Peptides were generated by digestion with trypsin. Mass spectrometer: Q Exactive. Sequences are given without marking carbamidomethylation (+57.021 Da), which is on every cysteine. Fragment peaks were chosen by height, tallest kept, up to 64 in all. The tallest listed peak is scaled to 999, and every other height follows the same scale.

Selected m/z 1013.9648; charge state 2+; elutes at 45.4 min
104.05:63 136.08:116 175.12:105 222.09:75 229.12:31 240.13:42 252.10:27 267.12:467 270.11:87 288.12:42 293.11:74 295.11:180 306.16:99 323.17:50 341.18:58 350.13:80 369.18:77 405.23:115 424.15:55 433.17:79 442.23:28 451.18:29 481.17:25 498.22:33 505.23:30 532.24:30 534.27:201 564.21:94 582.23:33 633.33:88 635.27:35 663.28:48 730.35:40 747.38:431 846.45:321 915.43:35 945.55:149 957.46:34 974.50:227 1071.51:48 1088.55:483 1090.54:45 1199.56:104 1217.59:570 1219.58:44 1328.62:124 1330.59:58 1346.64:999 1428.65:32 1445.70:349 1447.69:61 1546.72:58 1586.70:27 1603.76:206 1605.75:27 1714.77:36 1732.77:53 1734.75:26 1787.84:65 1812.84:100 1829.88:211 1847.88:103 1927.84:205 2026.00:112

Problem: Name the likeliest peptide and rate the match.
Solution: MYEGTVEENQVNVEVMR [0.99]

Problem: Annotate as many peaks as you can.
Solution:
104.05	imm(M)
136.08	imm(Y)
175.12	y1
229.12	internal VE
267.12	a2
270.11	internal EGT-H2O
288.12	internal EGT
293.11	internal YE
295.11	b2
306.16	y2
350.13	internal YEG
405.23	y3
424.15	b3
442.23	internal VNVE
451.18	internal YEGT
481.17	b4
534.27	y4
564.21	b5-H2O
633.33	y5
663.28	b6-H2O
730.35	y6-NH3
747.38	y6
846.45	y7
974.50	y8
1071.51	y9-NH3
1088.55	y9
1217.59	y10
1328.62	y11-H2O
1346.64	y11
1445.70	y12
1603.76	y14